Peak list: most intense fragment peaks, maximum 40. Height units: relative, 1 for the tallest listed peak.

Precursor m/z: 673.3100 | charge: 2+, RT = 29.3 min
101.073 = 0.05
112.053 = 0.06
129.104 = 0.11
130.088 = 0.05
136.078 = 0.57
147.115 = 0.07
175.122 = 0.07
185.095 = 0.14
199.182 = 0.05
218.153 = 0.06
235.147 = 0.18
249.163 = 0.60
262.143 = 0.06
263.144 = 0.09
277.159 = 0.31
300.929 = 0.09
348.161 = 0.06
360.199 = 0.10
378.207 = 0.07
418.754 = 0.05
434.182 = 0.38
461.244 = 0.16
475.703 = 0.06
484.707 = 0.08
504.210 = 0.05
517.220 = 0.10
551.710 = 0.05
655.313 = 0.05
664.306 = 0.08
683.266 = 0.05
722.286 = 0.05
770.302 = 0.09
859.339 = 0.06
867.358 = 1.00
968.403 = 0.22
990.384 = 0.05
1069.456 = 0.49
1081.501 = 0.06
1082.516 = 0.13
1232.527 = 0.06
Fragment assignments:
immonium Y	136.078
y1	175.122
internal PS	185.095
a2	249.163
b2	277.159
b3-H2O	360.199
b3	378.207
y7++	434.182
b4-H2O	461.244
y8-H2O++	475.703
y8++	484.707
precursor-H2O++	664.306
y5	683.266
y6	770.302
y7	867.358
y8	968.403
y9	1069.456
y10	1232.527
Suggested sequence: IYTTPSC[Carbamidomethyl]TSC[Carbamidomethyl]R
Confidence: 0.99
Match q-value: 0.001
Observed mass: 1344.605 Da

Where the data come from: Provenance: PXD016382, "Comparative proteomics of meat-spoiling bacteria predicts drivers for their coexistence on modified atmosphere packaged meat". Experimental condition: material: bacterial cells; medium: meat simulation medium; time: exponential growth phase. Enzyme used for proteolysis: trypsin. Fragment spectra were generated by HCD and measured on Q Exactive HF-X.